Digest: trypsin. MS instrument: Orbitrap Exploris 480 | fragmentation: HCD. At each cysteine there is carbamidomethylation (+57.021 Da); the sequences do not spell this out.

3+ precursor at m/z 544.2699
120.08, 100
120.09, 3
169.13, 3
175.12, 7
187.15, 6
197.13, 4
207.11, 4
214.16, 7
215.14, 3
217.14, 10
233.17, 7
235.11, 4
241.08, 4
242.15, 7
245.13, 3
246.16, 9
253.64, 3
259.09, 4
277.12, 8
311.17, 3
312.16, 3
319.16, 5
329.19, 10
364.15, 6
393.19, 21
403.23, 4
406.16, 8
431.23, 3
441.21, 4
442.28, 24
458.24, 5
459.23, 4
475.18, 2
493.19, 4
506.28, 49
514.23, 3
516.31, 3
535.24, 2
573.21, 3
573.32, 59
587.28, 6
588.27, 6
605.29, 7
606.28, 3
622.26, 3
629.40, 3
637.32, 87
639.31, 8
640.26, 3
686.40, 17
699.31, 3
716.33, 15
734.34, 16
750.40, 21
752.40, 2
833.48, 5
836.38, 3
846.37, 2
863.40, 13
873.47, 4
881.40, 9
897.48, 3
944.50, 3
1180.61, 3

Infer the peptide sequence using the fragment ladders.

Precursor (3+) at m/z 544.2699: neutral mass 1629.788 Da.

Beginning at water plus a proton (19.018), read the y ions from the C-terminus:
y1 175.12: +156.10 = R
y2 246.16: +71.04 = A
y3 393.19: +147.03 = M(+15.99)
y4 506.28: +113.09 = L/I
y5 637.32: +131.04 = M
y6 750.40: +113.08 = L/I
y7 897.48: +147.08 = F
Difference between MH+ and the last y ion: 733.32 = residues left unassigned

b series, read from the N-terminus, starting from a proton (1.007):
b2 242.15: +241.14 = possibly L/I + Q (order not shown)
b(n) 605.29: +363.14 = residues left unassigned
b(n) 734.34: +129.05 = E
b(n) 881.40: +147.06 = F

From these steps alone: <gap 241.14><gap 363.14>EFLMLM(ox)AR. Leu and Ile weigh the same, so both are written L.

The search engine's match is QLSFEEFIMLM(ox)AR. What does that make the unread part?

QL accounts for the 241.14 gap (calc. 241.143).
SFE accounts for the 363.14 gap (calc. 363.143).
The peptide's calculated mass is 1629.789 Da.

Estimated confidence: 0.99
Peak annotations:
* 120.08 = imm F
* 175.12 = y1
* 207.11 = internal SF-CO
* 214.16 = a2
* 217.14 = internal IM-CO
* 235.11 = internal SF
* 241.08 = internal EE-H2O
* 242.15 = b2
* 245.13 = internal IM
* 246.16 = y2
* 253.64 = y4²⁺
* 259.09 = internal EE
* 277.12 = internal FE
* 311.17 = b3-H2O
* 319.16 = y5²⁺
* 329.19 = y3-CH4SO
* 364.15 = internal SFE
* 393.19 = y3
* 406.16 = internal FEE
* 442.28 = y4-CH4SO
* 458.24 = b4-H2O
* 459.23 = b4-NH3
* 493.19 = internal SFEE
* 506.28 = y4
* 573.32 = y5-CH4SO
* 587.28 = b5-H2O
* 605.29 = b5
* 637.32 = y5
* 686.40 = y6-CH4SO
* 716.33 = b6-H2O
* 734.34 = b6
* 750.40 = y6
* 833.48 = y7-CH4SO
* 863.40 = b7-H2O
* 881.40 = b7
* 897.48 = y7